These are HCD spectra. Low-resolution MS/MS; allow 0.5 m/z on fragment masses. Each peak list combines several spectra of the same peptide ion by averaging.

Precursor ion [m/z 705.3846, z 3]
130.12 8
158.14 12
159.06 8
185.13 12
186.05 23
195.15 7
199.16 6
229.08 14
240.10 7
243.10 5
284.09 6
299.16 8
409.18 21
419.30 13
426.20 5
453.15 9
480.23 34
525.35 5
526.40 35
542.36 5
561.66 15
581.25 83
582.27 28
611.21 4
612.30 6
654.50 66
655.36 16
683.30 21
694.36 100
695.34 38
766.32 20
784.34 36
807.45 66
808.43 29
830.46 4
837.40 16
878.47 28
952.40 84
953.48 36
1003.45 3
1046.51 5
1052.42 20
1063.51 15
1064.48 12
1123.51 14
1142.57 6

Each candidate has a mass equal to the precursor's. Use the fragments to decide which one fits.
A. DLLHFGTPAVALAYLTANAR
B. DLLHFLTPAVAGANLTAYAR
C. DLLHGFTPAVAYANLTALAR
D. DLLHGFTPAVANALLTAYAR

Choice D (DLLHGFTPAVANALLTAYAR).

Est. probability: 0.99
Peak assignments: 409.18 [y3], 480.23 [y4], 581.25 [y5], 694.36 [y6], 807.45 [y7], 878.47 [y8], 1063.51 [y10], 229.08 [b2], 240.10 [b4++], 683.30 [b6], 784.34 [b7], 952.40 [b9], 526.40 [b10++], 561.66 [b11++], 654.50 [b13++], 158.14 [y1-NH3], 1046.51 [y10-NH3], 766.32 [b7-H2O], 582.27 [y5 isotope], 695.34 [y6 isotope], 808.43 [y7 isotope], 953.48 [b9 isotope], 1064.48 [y10 isotope]